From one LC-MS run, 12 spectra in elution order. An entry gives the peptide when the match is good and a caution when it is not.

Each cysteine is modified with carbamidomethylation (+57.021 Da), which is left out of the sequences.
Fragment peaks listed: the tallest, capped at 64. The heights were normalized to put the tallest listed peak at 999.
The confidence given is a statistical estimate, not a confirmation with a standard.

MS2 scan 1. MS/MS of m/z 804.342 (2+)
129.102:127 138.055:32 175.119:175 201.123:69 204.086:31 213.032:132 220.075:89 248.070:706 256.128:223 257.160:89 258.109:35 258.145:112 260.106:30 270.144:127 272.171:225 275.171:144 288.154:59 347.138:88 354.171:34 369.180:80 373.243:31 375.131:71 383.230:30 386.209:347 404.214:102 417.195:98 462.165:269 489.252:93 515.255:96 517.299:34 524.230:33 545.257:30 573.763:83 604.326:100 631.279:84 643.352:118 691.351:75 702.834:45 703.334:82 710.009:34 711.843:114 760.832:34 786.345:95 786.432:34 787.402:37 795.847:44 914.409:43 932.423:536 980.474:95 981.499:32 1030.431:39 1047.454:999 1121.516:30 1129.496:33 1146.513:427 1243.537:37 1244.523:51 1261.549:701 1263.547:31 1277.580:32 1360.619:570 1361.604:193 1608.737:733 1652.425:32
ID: SCVDVDECKENPR
Posterior probability: 99%
Not ruled out: none
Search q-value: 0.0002
Identified fragments:
175.12 → y1
272.17 → y2
386.21 → y3
515.26 → y4
643.35 → y5
932.42 → y7
1047.45 → y8
524.23 → y8++
1146.51 → y9
573.76 → y9++
1261.55 → y10
631.28 → y10++
1360.62 → y11
760.83 → y12++
248.07 → b2
347.14 → b3
462.17 → b4
786.35 → y6-NH3
914.41 → y7-H2O
1030.43 → y8-NH3
1129.50 → y9-NH3
1243.54 → y10-H2O
1244.52 → y10-NH3
220.08 → a2
258.15 → int. KE
260.11 → int. CV
375.13 → int. CVD

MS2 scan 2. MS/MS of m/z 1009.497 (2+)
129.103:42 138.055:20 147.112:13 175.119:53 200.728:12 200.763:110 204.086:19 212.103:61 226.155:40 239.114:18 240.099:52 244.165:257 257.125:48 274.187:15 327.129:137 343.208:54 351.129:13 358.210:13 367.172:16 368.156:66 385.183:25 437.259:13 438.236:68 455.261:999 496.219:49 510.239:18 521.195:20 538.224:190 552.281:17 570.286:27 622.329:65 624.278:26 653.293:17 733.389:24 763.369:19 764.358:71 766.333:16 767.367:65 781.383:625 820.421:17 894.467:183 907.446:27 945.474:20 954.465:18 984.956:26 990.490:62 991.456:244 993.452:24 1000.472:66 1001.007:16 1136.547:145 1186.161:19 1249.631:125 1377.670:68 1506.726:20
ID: QQQQQQIQTSSSTTTPAR
Posterior probability: 99%
Not ruled out: none
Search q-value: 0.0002
Identified fragments:
175.12 → y1
343.21 → y3
733.39 → y7
820.42 → y8
907.45 → y9
1136.55 → y11
1249.63 → y12
1377.67 → y13
945.47 → y17++
257.13 → b2
385.18 → b3
990.49 → y10-H2O
991.46 → y10-NH3
239.11 → b2-H2O
240.10 → b2-NH3
367.17 → b3-H2O
368.16 → b3-NH3
496.22 → b4-NH3
624.28 → b5-NH3

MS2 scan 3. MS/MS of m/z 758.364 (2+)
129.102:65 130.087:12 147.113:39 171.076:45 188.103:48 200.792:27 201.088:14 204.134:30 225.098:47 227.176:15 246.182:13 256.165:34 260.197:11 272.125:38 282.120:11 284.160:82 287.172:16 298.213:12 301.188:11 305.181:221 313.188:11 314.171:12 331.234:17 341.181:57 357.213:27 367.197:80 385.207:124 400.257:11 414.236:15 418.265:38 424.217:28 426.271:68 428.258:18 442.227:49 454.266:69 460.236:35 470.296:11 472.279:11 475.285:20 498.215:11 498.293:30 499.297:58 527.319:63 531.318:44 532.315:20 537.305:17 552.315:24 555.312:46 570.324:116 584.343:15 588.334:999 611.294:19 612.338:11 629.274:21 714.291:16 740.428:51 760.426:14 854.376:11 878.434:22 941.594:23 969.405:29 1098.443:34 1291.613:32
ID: SHGQDLGTAGSCVVK
Posterior probability: 90%
Not ruled out: none
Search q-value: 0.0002
Identified fragments:
147.11 → y1
246.18 → y2
878.43 → y9
1291.61 → y13
225.10 → b2
282.12 → b3
129.10 → y1-H2O
130.09 → y1-NH3

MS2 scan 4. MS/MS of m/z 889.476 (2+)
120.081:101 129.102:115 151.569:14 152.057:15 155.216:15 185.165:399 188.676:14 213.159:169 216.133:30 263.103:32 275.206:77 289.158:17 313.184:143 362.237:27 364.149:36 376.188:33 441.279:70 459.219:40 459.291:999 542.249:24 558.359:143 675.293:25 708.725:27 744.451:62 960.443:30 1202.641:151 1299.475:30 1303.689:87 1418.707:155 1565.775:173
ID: VIFDTGSSNLWVPSKK
Posterior probability: 99%
Not ruled out: none
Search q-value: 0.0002
Identified fragments:
275.21 → y2
362.24 → y3
459.29 → y4
558.36 → y5
1202.64 → y11
1303.69 → y12
1418.71 → y13
1565.78 → y14
213.16 → b2
129.10 → y1-H2O
441.28 → y4-H2O
185.17 → a2
216.13 → int. SK
263.10 → int. FD
313.18 → int. PSK
364.15 → int. FDT
376.19 → int. IFD
120.08 → imm F

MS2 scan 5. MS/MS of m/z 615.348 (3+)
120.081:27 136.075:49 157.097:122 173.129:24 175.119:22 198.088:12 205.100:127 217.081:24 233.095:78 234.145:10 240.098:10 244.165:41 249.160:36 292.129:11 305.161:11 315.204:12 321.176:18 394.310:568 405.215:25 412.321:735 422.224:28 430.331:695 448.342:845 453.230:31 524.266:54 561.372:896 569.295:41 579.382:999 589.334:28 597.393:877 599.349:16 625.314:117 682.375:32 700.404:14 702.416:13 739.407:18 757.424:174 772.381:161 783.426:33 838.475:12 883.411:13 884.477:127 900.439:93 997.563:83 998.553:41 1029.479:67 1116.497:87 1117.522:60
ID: LYQLALGGTAVGTGLNAPK
Posterior probability: 90%
Not ruled out: none
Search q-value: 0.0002
Identified fragments:
244.17 → y2
315.20 → y3
599.35 → y6
700.40 → y7
757.42 → y8
405.22 → b3
589.33 → b5
702.42 → b6
739.41 → y8-H2O
838.48 → y9-H2O
249.16 → a2
136.08 → imm Y

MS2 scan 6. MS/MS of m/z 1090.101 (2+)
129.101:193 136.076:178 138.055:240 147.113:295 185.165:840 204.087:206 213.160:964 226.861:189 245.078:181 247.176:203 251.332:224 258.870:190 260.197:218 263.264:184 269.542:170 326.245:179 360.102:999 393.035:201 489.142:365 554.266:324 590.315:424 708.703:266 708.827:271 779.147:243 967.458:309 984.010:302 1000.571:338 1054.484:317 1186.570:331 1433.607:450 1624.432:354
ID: VILSSSTSTFRPSLLSENLK
Posterior probability: 90%
Not ruled out: none
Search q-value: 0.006
Identified fragments:
147.11 → y1
260.20 → y2
590.32 → y5
1000.57 → y9
213.16 → b2
326.25 → b3
129.10 → y1-H2O
185.17 → a2

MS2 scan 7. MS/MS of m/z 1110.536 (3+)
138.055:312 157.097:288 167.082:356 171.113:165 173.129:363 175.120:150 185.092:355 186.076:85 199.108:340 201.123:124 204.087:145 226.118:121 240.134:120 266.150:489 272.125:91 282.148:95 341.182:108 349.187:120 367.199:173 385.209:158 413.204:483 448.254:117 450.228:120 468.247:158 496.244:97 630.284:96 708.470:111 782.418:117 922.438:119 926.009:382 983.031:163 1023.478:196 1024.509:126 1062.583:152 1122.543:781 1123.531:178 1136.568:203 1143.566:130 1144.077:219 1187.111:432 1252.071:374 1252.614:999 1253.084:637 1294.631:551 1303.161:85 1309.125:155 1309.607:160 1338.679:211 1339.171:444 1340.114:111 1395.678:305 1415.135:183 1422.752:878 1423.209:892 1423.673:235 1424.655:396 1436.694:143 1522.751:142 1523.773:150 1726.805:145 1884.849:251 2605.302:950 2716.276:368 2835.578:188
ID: SLPSVETLGCTSVICSDKTGTLTTNQMSVSR
Posterior probability: 90%
Not ruled out: none
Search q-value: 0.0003
Identified fragments:
175.12 → y1
448.25 → y4
922.44 → y8
1023.48 → y9
1136.57 → y10
1294.63 → y12
1395.68 → y13
1523.77 → y14
1143.57 → y21++
1252.07 → y23++
1423.67 → y26++
201.12 → b2
385.21 → b4
1415.14 → y26-NH3++
367.20 → b4-H2O
173.13 → a2
413.20 → int. PSVE
1144.08 → y21++ isotope

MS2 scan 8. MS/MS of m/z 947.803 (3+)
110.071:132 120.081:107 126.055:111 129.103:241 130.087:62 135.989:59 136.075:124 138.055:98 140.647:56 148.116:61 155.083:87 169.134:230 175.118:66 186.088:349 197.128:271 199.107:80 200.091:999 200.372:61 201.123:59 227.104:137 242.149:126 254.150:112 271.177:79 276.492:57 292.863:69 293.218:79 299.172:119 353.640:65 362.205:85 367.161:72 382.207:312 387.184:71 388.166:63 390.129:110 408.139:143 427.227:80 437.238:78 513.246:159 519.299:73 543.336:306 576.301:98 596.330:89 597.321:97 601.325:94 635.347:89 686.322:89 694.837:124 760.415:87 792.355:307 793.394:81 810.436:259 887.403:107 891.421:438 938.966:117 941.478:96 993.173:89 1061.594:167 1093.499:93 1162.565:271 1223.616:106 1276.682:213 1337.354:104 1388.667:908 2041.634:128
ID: ANLQIGNVMPVGQMPEGTIVCNLEEK
Posterior probability: 90%
Not ruled out: none
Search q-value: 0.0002
Identified fragments:
792.36 → y6
891.42 → y7
1162.57 → y10
1388.67 → y12
694.84 → y12++
186.09 → b2
299.17 → b3
427.23 → b4
810.44 → b8
941.48 → b9
129.10 → y1-H2O
130.09 → y1-NH3
387.18 → y3-H2O
388.17 → y3-NH3
686.32 → y12-NH3++
271.18 → a3
254.15 → int. PVG
382.21 → int. PVGQ
513.25 → int. PVGQM
597.32 → int. PEGTIV

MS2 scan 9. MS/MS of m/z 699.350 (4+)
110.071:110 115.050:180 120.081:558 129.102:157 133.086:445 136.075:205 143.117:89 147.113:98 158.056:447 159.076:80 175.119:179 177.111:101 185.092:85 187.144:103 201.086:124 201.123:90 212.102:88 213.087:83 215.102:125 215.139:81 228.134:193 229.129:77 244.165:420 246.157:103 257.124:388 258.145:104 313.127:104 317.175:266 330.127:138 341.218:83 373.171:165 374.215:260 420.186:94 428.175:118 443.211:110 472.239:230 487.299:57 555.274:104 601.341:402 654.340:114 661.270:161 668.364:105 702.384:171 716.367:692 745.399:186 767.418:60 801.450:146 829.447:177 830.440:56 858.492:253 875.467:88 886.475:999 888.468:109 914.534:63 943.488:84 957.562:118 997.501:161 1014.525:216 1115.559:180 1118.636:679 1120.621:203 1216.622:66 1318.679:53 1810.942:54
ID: VDTGVVTLFGTEEETTTQGLDNLQAR
Posterior probability: 99%
Not ruled out: none
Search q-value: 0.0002
Identified fragments:
175.12 → y1
246.16 → y2
374.22 → y3
487.30 → y4
601.34 → y5
716.37 → y6
829.45 → y7
886.48 → y8
1014.53 → y9
1115.56 → y10
1216.62 → y11
215.10 → b2
373.17 → b4
472.24 → b5
229.13 → y2-NH3
997.50 → y9-NH3
654.34 → b7-H2O
767.42 → b8-H2O
159.08 → int. TG
187.14 → int. TL-CO
201.12 → int. VT
215.14 → int. TL
228.13 → int. NL
258.15 → int. TGV
120.08 → imm F

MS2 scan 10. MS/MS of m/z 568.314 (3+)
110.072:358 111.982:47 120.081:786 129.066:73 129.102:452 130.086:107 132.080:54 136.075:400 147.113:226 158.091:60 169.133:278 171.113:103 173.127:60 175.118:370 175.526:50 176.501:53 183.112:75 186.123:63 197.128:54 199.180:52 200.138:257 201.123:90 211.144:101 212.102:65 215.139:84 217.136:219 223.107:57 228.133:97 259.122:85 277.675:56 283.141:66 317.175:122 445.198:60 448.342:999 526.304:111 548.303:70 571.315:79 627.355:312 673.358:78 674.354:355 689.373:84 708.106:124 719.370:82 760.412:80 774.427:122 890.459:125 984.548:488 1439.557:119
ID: NLTDKFPLFTTIHR
Posterior probability: 90%
Not ruled out: none
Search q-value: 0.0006
Identified fragments:
175.12 → y1
526.30 → y4
627.36 → y5
774.43 → y6
984.55 → y8
228.13 → b2
719.37 → b6
158.09 → y1-NH3
200.14 → a2
110.07 → imm H
120.08 → imm F

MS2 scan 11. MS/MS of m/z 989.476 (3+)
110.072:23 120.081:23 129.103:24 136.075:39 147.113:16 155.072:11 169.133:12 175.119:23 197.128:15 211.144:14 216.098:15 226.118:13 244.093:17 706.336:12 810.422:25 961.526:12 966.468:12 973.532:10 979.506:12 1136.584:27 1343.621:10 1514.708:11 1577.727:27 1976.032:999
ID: VSNEQFLNTAATLSFCEMIHNAQVNK
Posterior probability: 60%
Not ruled out: none
Identified fragments:
147.11 → y1
810.42 → y7
1343.62 → y11
1577.73 → y13
129.10 → y1-H2O
110.07 → imm H
120.08 → imm F

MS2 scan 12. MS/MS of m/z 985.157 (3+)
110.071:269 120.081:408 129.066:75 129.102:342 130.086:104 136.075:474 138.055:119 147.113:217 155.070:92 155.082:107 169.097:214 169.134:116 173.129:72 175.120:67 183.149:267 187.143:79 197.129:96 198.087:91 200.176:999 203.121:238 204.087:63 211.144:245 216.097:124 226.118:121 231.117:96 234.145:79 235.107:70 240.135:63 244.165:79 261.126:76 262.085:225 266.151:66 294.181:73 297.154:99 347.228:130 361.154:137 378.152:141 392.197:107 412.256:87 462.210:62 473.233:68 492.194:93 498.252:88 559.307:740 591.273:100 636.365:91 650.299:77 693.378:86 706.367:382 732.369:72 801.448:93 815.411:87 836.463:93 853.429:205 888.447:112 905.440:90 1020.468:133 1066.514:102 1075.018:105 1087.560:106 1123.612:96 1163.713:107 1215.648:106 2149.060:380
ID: MVM[Oxidation]NVTLPGATHADELQYLFFPDLSK
Posterior probability: 90%
Not ruled out: none
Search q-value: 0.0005
Identified fragments:
147.11 → y1
234.15 → y2
347.23 → y3
559.31 → y5
706.37 → y6
2149.06 → y19
1075.02 → y19++
231.12 → b2
378.15 → b3
492.19 → b4
129.10 → y1-H2O
130.09 → y1-NH3
1066.51 → y19-NH3++
203.12 → a2
129.07 → int. GA
155.08 → int. PG
183.15 → int. LP-CO
211.14 → int. LP
226.12 → int. PGA
262.09 → int. M[Oxidation]N
361.15 → int. VM[Oxidation]N
392.20 → int. FFP
110.07 → imm H
120.08 → imm F
136.08 → imm Y

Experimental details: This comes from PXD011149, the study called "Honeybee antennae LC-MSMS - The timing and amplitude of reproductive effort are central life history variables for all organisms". Biological source: Apis mellifera. The study asks why honey bees selected for royal jelly production raise far more queens, focusing on sensory differences in nurse bees. Antennal proteomes of nurse bees from unselected Italian bees and royal jelly bees (3 colonies each) were compared by label-free quantification. enzyme=trypsin. For these measurements the instrument was Q Exactive.